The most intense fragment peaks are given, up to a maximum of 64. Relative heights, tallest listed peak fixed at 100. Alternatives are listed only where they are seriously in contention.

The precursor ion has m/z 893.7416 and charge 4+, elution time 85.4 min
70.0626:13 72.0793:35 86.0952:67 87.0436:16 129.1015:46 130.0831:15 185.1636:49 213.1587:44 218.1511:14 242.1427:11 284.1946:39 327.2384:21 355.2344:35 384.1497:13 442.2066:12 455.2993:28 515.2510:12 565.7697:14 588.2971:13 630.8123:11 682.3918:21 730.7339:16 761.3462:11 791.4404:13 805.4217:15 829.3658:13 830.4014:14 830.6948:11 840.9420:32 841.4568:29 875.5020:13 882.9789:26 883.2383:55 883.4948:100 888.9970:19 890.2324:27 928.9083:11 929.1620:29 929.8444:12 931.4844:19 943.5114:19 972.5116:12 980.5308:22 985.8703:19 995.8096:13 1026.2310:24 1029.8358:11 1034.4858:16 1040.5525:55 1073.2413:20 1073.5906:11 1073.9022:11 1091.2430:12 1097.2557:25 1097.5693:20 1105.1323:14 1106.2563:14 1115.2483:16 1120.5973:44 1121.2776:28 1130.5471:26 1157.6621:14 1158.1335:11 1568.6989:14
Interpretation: VLAAVYK(carb)ALNDHHVLLEGTLLKPNMVTPGSEAK
Match probability: 0.25
Other contenders: VLAAVYKALNDHHVLLEGTLLK(carb)PNMVTPGSEAK (prob. 0.10)
The site of the modification is ambiguous.
Observed mass: 3570.937 Da
Labelled peaks (top candidate):
imm. P	70.06
imm. V	72.08
imm. L/I	86.10
y1-H2O	129.10
a2	185.16
b2	213.16
y2	218.15
b3	284.19
a4	327.24
b4	355.23
y11++	565.77
y6	588.30
y27+++	985.87
y20-NH3++	1040.55
y29+++	1073.24
y31+++	1120.60
y11	1130.55
b21++	1157.66

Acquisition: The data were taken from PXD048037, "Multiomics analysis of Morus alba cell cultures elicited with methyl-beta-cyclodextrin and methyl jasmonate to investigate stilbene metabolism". Material from Morus alba was analysed. Conditions of this sample: material: suspension culture cells; extract: total protein, phenol extraction, tryptic digest. Proteins were proteolysed with trypsin. Acquisition: CID on 6550 iFunnel Q-TOF LC/MS.